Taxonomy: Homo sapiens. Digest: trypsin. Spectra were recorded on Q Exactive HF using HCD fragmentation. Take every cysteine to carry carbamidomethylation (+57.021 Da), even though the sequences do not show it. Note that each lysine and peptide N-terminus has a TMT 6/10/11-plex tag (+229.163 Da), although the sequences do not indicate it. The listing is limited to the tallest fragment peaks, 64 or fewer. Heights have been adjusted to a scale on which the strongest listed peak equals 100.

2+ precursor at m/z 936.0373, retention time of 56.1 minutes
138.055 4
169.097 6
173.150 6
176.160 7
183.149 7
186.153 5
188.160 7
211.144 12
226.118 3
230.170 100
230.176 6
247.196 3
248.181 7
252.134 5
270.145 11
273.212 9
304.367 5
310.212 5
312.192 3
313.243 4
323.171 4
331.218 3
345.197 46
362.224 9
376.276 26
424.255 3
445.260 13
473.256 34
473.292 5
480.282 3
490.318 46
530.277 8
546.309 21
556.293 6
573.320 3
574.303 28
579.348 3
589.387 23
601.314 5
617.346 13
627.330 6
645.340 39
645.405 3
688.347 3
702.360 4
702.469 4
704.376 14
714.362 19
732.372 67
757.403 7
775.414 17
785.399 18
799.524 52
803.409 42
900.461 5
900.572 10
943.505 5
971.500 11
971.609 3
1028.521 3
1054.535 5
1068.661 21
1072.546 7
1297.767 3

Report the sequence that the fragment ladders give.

Precursor m/z 936.0373, charge 2+, neutral mass 1870.060 Da.

y series (read from the C-terminus; start 19.018, water plus a proton):
y1 376.276: +357.258 = K(+229.16)
y2 490.318: +114.042 = N
y3 589.387: +99.069 = V
y4 702.469: +113.082 = L/I
y5 799.524: +97.055 = P
y6 900.572: +101.048 = T
y7 971.609: +71.037 = A
y8 1068.661: +97.052 = P
y? 1297.767: +229.106 = a gap that fits Q + T (order open)
MH+ - last y ion: 573.30 = a gap (residues unknown)

b series read N-terminus first; origin at a proton (1.007):
b1 345.197: +344.190 = D with the terminal +229.16
b2 473.256: +128.059 = Q
b3 574.303: +101.047 = T
b4 645.340: +71.037 = A
b5 732.372: +87.032 = S
b6 803.409: +71.037 = A
b7 900.461: +97.052 = P
b8 971.500: +71.039 = A
b9 1072.546: +101.046 = T

Matched peptide: DQTASAPATPLVNK. Calculated mass: 1870.057 Da. Caveat: nothing in these steps tells L from I.

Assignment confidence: firm
Annotated peaks: 230.170 (intact tag); 732.372 (b5+); 799.524 (y5+); 490.318 (y2+); 345.197 (b1+); 803.409 (b6+); 645.340 (b4+); 473.256 (b2+); 574.303 (b3+); 376.276 (y1+); 589.387 (y3+); 546.309 (a3+); 1068.661 (y8+); 714.362 (b5-H2O+); 785.399 (b6-H2O+); 775.414 (a6+); 704.376 (a5+); 445.260 (a2+); 617.346 (a4+); 211.144 (int. PL); 270.145 (int. PAT); 971.500 (b8+); 900.572 (y6+); 183.149 (int. PL-CO); 1072.546 (b9+); 169.097 (int. AP); 627.330 (b4-H2O+); 556.293 (b3-H2O+); 252.134 (int. PAT-H2O); 473.292 (y2-NH3+); 310.212 (int. PLV); 1054.535 (b9-H2O+); 900.461 (b7+); 943.505 (a8+); 702.469 (y4+); 971.609 (y7+); 312.192 (int. TPL); 579.348 (int. PATPLV); 424.255 (int. PLVN); 480.282 (int. PATPL); 1297.767 (y11+)